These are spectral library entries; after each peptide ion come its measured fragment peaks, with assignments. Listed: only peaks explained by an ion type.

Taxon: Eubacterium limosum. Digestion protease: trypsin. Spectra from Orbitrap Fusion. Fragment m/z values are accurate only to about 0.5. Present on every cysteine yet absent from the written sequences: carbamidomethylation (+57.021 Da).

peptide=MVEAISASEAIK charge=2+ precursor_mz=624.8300
615.58 = 100 <precursor-H2O^2+>,
705.38 = 42 <y7>,
544.33 = 24 <b5>,
1018.61 = 23 <y10>,
706.40 = 19 <y7 isotope>,
818.53 = 18 <y8>,
618.33 = 17 <y6>,
1102.60 = 14 <b11>,
547.33 = 14 <y5>,
889.51 = 13 <y9>,
431.25 = 13 <b4>,
1019.64 = 10 <y10 isotope>
Posterior probability: 99%